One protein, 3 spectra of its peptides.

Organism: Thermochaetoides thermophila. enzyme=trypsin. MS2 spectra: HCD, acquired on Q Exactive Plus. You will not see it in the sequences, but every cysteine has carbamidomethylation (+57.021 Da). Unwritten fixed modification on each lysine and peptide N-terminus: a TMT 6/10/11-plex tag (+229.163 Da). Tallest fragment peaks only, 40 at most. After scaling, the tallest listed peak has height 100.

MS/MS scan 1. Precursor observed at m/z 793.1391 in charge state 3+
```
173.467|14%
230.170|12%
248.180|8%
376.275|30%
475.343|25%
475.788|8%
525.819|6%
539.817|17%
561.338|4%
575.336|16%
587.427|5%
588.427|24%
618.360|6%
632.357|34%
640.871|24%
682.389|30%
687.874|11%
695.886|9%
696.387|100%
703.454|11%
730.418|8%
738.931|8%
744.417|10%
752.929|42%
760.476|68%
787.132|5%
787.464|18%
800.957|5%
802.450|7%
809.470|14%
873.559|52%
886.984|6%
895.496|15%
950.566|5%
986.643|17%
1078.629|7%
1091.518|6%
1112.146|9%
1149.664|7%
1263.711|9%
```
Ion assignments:
376.28 → y1 +K
475.34 → y2 +V
588.43 → y3 +I
703.45 → y4 +D
760.48 → y5 +G
873.56 → y6 +L
986.64 → y7 +L
587.43 → b1 +K
950.57 → b4 +AYE
475.79 → b4^2+
1078.63 → b5 +Q
539.82 → b5^2+
1149.66 → b6 +A
575.34 → b6^2+
1263.71 → b7 +N
632.36 → b7^2+
696.39 → b8^2+ +Q
752.93 → b9^2+ +L
809.47 → b10^2+ +L
895.50 → b12^2+ +GD
687.87 → b8-NH3^2+
744.42 → b9-NH3^2+
800.96 → b10-NH3^2+
886.98 → b12-NH3^2+
787.13 → precursor-H2O^3+
787.46 → precursor-NH3^3+
230.17 → cleaved tag
First choice: KAYEQANQLLGDIVK (0.99)

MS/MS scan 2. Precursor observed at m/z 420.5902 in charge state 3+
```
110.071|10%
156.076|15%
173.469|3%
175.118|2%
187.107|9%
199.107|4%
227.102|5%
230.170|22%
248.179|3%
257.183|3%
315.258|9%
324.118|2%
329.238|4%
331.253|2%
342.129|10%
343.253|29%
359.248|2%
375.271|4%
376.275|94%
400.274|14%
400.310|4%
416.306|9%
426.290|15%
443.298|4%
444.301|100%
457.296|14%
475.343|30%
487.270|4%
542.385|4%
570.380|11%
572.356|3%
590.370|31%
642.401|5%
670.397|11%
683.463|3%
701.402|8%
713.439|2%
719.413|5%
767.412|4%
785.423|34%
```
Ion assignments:
376.28 → y1 +K
475.34 → y2 +V
590.37 → y3 +D
719.41 → y4 +E
343.25 → b1 +L
444.30 → b2 +T
670.40 → b4 +PE
785.42 → b5 +D
359.25 → y1-NH3
572.36 → y3-H2O
701.40 → y4-H2O
426.29 → b2-H2O
767.41 → b5-H2O
315.26 → a1
416.31 → a2
642.40 → a4
199.11 → int. TP
227.10 → int. PE
324.12 → int. PED-H2O
342.13 → int. PED
230.17 → cleaved tag
First choice: LTPEDVK (0.99)

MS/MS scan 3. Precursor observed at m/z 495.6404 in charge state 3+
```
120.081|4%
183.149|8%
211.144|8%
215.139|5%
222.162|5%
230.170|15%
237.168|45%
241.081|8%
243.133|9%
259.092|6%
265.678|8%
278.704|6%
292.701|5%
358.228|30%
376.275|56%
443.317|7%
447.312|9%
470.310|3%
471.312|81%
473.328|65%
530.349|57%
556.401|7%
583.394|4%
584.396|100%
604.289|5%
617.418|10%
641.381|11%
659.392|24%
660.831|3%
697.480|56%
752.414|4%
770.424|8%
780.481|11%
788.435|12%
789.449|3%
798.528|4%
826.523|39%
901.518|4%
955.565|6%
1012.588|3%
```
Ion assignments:
376.28 → y1 +K
473.33 → y2 +P
237.17 → y2^2+
530.35 → y3 +G
265.68 → y3^2+
659.39 → y4 +E
788.44 → y5 +E
901.52 → y6 +L
358.23 → b1 +Q
471.31 → b2 +I
584.40 → b3 +I
697.48 → b4 +L
826.52 → b5 +E
955.57 → b6 +E
1012.59 → b7 +G
641.38 → y4-H2O
770.42 → y5-H2O
443.32 → a2
556.40 → a3
798.53 → a5
215.14 → int. LE-CO
241.08 → int. EE-H2O
243.13 → int. LE
259.09 → int. EE
230.17 → cleaved tag
First choice: QIILEEGPK (0.99)

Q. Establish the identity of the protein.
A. Pyruvate carboxylase (CTHT_0073000, G0SHQ5, Chaetomium thermophilum).

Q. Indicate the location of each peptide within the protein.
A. QIILEEGPK (555-563), KAYEQANQLLGDIVK (901-915), LTPEDVK (935-941).

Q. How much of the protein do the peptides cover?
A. covered=31; length=1192 residues; coverage=3%